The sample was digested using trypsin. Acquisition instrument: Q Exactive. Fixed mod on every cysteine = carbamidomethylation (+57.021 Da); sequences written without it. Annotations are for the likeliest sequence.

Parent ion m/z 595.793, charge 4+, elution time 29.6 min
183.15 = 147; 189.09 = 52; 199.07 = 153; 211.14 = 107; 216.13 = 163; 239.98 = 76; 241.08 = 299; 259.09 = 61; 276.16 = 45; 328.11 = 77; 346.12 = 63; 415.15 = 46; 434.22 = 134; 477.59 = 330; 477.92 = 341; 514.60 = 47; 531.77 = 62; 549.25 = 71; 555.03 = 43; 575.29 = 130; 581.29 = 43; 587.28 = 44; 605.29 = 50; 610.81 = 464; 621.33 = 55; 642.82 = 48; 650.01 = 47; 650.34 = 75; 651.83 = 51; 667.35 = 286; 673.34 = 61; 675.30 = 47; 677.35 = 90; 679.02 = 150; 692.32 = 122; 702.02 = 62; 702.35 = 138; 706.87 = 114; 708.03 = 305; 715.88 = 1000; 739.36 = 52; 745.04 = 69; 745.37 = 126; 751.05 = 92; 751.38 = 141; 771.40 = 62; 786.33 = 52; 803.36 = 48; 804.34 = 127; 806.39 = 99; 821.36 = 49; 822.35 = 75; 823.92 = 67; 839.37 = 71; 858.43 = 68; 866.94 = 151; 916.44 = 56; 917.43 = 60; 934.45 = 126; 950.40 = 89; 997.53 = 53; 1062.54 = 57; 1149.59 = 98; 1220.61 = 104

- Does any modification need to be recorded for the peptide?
  Yes. On the peptide: acetylation on the N-terminus.

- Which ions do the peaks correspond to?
  - int. PL-CO, 183.15
- int. PL, 211.14
- int. SK, 216.13
- b2-H2O, 241.08
- b2, 259.09
- y2, 276.16
- b3-H2O, 328.11
- b3, 346.12
- b4-H2O, 415.15
- y4, 434.22
- y13³⁺, 477.59
- y13³⁺ isotope, 477.92
- y9²⁺, 531.77
- y5, 549.25
- y10²⁺, 575.29
- y11²⁺, 610.81
- y18³⁺, 650.01
- y18³⁺ isotope, 650.34
- y12²⁺, 667.35
- y6, 677.35
- y19³⁺, 679.02
- y13-H2O²⁺, 706.87
- y20³⁺, 708.03
- y13²⁺, 715.88
- y21³⁺, 751.05
- y21³⁺ isotope, 751.38
- y14-NH3²⁺, 771.40
- b8-H2O, 804.34
- y7, 806.39
- b8, 822.35
- y16-NH3²⁺, 858.43
- y16²⁺, 866.94
- y8-NH3, 917.43
- y8, 934.45
- b9, 950.40
- y9, 1062.54
- y10, 1149.59
- y11, 1220.61

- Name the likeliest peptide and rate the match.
  [Acetyl]-SESSSKSSQPLASKQEKDGTEK, 99%